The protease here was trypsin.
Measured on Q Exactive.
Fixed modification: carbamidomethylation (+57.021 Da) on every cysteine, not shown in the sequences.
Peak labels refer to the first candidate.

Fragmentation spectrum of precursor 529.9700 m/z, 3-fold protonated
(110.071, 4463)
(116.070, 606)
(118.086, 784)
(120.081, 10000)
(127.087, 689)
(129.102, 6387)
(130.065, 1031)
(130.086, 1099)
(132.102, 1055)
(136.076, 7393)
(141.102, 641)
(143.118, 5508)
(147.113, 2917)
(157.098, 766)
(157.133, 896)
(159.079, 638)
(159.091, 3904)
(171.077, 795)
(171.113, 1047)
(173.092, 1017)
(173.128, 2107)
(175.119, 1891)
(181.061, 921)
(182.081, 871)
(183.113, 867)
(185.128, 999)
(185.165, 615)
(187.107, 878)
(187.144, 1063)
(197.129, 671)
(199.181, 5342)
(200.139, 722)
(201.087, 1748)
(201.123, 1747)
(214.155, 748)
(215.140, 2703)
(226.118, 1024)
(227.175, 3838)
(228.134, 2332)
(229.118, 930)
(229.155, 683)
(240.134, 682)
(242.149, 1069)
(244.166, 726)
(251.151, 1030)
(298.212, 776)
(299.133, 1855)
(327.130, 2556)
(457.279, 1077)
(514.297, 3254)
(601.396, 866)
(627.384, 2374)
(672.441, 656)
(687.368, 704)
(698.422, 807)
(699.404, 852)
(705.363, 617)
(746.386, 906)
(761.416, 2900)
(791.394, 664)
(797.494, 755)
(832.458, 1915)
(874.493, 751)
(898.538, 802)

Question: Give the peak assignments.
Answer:
y1	147.11
y5	457.28
y6	514.30
y7	627.38
y8	698.42
y9	797.49
y10	898.54
b4	327.13
b8	791.39
y1-H2O	129.10
y1-NH3	130.09
y2-H2O	200.14
y2-NH3	201.12
b2-H2O	181.06
a2	171.08
a4	299.13
int GPA	226.12
int PAA	240.13
int GAI	242.15
int AII	298.21
imm(H)	110.07

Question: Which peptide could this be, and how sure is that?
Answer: [Gln->pyro-Glu]-QSGAIIHTVALGPAAAK
Estimated confidence: 90%

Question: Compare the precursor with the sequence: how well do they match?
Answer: The calculated value is m/z 529.9666, and the resulting error is +6.4 ppm.